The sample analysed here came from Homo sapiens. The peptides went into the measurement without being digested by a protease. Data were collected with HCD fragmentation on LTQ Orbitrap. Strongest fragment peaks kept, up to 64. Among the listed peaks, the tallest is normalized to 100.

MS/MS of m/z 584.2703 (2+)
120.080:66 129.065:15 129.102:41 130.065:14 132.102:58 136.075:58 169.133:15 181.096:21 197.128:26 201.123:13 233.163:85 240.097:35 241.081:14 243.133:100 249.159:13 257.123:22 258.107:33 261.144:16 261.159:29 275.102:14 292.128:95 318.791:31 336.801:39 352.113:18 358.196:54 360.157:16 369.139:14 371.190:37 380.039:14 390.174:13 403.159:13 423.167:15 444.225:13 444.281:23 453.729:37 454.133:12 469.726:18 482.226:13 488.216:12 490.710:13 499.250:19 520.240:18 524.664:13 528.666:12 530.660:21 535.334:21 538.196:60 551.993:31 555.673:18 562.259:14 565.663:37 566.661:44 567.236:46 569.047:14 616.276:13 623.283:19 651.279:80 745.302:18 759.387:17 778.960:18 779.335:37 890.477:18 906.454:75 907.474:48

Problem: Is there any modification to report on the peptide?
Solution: No modification to report.

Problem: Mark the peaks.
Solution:
y(1)	132.102
Imm-Y	136.075
y(2)-H2O	243.133
y(2)	261.144
b(2)-NH3	275.102
b(2)	292.128
int(MDI)	360.157
y(3)-H2O	371.190
b(3)	423.167
int(QMDI)	488.216
y(4)-H2O	499.250
b(4)	538.196
a(5)	623.283
b(5)	651.279
b(6)	779.335

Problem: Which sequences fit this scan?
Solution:
#1 YQMDIQQEL 99%

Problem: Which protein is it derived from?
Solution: Apolipoprotein B-100 (APOB, P04114), residues 2524 to 2532.

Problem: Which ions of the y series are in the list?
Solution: y1 and y2.

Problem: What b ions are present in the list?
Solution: b2, b3, b4, b5 and b6.